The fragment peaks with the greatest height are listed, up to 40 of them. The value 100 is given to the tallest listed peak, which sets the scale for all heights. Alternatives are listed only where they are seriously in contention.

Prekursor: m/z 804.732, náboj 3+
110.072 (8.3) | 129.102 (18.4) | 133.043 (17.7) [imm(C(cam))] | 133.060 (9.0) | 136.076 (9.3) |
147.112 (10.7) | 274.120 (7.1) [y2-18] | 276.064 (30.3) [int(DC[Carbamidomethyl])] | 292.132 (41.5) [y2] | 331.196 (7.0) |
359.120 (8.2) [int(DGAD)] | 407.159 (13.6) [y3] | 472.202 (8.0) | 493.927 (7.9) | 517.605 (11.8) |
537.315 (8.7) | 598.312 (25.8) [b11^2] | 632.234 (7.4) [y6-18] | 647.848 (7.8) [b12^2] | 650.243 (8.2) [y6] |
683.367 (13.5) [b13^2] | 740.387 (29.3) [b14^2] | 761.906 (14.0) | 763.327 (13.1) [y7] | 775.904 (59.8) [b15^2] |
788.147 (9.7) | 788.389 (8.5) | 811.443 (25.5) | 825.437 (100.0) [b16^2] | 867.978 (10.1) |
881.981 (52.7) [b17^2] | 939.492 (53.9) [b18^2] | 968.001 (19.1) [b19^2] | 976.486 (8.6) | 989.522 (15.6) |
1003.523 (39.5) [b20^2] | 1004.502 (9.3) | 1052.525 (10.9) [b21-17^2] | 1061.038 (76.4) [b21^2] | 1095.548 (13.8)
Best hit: KPRPTRAEGSDVANAVLDGADC[Carbamidomethyl]I
Confidence in the match: very strong
Lower-ranked matches: none
Elemental formula: C99H166N32O36S
Monoisotopic mass: 2411.1863 Da
Intensity explained: 75%
Cleavages seen: 11 of 22
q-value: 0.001
From protein: Pyruvate kinase PKM (PKM, P14618)
Protein positions: 337-359
Measured neutral mass: 2411.174 Da
Termini: one end was not made by the enzyme
Stretches of unproven order: K1-D11, C22-I23

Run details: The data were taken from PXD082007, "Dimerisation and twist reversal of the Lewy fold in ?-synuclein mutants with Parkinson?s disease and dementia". Taxonomy: Homo sapiens. Proteins were proteolysed with trypsin. Which fragmentation method? HCD.